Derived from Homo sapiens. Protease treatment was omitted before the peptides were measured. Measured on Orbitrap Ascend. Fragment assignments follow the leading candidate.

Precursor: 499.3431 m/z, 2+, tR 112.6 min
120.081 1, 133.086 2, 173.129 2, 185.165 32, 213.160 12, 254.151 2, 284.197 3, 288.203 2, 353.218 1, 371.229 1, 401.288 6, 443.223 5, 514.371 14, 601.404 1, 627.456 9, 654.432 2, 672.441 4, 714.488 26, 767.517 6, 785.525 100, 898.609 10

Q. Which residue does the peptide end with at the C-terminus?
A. L/I, that is, leucine or isoleucine.

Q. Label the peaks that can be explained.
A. 288.203 -> y2; 401.288 -> y3; 514.371 -> y4; 627.456 -> y5; 714.488 -> y6; 785.525 -> y7; 898.609 -> y8; 213.160 -> b2; 284.197 -> b3; 371.229 -> b4; 767.517 -> y7-H2O; 353.218 -> b4-H2O; 185.165 -> a2

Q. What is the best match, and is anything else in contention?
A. VLASLIIRL
P(correct): 0.99
Close rivals: n/a

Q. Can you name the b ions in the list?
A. b2, b3 and b4.